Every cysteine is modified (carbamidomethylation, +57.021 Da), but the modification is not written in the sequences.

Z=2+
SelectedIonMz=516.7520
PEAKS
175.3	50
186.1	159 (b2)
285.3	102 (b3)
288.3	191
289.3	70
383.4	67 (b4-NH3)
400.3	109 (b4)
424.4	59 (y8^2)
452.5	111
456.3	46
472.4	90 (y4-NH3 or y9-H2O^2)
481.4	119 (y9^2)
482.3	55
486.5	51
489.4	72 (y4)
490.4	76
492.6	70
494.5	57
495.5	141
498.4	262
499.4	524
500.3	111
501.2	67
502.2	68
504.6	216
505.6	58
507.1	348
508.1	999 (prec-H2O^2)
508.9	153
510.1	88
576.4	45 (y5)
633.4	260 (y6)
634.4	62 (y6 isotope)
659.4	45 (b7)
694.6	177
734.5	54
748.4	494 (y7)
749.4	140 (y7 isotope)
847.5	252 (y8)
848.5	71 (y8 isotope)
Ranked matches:
1. ANVDGSDVQK (very high, 99%)
Matched intensity: 51%
Bond coverage: 7 of 9
Protein match: Low-density lipoprotein receptor-related protein 4 (CGI_10018781, K1QV93)

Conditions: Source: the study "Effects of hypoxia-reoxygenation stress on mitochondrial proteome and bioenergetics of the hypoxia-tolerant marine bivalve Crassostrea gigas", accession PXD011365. Species of origin: Magallana gigas. Conditions of this sample: material: gill mitochondria; extract: phosphoprotein-enriched mitochondrial proteins. Digest: trypsin. Fragment masses are of low resolution, good to about 0.5 m/z.